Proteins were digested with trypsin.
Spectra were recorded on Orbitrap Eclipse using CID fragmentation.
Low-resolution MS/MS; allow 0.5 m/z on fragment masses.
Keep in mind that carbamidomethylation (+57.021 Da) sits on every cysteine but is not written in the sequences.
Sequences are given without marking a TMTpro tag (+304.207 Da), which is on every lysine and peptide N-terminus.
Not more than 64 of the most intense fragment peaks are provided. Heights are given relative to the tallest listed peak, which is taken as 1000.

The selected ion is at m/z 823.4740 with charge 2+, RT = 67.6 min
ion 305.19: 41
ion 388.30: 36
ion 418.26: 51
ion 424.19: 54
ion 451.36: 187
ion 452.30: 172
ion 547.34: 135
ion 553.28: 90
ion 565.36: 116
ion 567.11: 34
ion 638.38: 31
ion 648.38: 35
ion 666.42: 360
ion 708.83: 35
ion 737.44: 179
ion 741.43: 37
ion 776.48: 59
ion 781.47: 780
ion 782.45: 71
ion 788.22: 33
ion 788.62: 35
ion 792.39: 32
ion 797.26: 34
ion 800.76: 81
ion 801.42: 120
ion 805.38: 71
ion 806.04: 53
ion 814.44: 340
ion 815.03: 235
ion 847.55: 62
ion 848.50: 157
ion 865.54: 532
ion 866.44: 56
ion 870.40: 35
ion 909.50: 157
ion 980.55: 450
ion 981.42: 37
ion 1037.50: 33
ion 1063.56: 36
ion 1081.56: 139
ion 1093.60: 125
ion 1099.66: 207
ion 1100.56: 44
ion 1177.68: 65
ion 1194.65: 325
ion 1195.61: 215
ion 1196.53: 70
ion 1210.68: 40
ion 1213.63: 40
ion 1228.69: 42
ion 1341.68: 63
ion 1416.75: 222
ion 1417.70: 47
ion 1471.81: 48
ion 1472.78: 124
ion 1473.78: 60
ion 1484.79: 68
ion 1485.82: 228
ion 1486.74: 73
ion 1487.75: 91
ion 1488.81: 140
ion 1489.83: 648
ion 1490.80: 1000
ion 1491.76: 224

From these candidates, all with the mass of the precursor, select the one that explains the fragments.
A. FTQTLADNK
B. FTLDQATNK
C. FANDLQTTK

B; FTLDQATNK. Matched ions (b and y): 10 for A, 14 for B and 6 for C.

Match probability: 99%
Annotation: y1 = 451.36 | y2 = 565.36 | y4 = 737.44 | y5 = 865.54 | y6 = 980.55 | y7 = 1093.60 | y8 = 1194.65 | b1 = 452.30 | b2 = 553.28 | b4 = 781.47 | b5 = 909.50 | b7 = 1081.56 | y5-H2O = 847.55 | y5-NH3 = 848.50 | b7-H2O = 1063.56 | a3 = 638.38 | y2-H2O or y7 2+ = 547.34 | y3 or b3 = 666.42 | precursor-H2O 2+ = 814.44 | b4 M+1 = 782.45 | y5 M+1 = 866.44 | y6 M+1 = 981.42